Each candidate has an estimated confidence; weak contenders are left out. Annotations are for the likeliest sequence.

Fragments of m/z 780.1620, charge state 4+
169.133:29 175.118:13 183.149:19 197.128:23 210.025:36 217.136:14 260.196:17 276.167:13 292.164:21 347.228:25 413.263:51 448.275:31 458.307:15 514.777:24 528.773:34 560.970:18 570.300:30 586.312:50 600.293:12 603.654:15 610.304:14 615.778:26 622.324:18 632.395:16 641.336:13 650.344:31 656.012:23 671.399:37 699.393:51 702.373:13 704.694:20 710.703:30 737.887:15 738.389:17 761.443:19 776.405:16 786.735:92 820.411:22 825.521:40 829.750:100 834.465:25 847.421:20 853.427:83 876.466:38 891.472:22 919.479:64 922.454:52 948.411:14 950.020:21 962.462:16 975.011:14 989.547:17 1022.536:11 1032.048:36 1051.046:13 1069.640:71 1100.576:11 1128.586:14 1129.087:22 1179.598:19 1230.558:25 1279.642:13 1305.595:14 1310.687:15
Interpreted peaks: 260.196 [y(2)+], 347.228 [y(3)+], 448.275 [y(4)+], 632.395 [y(6)+], 761.443 [y(7)+], 876.466 [y(8)+], 989.547 [y(9)+], 1310.687 [y(12)+], 950.020 [y(17)++], 1128.586 [y(20)++], 586.312 [b(6)+], 699.393 [b(7)+], 919.479 [b(9)+], 528.773 [b(10)++], 610.304 [b(11)++], 737.887 [b(13)++], 570.300 [b(15)+++], 622.324 [b(17)+++], 656.012 [b(18)+++], 891.472 [y(16)-H2O++], 1022.536 [y(18)-H2O++], 975.011 [b(18)-NH3++], 671.399 [a(7)+], 738.389 [b(13)++ isotope], 1129.087 [y(20)++ isotope]
Peptide: RMAGLGLYGHYVRPHVGTYLDEAITSIK, confident
Molecular formula: C141H221N39O39S
Monoisotopic mass: 3116.6230 Da
Error: -1.3 ppm
Cleavages seen: 18 of 27
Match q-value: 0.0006
Specificity: one end was not made by the enzyme
Order not fixed by the main ion series: R1-G6, V12-R13, P14-H15, A23-I24, I27-K28

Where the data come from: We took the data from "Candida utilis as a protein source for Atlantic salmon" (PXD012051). The origin of the sample is Salmo salar. Recorded for this sample: material: blood plasma. enzyme=trypsin. Instrument: Q Exactive.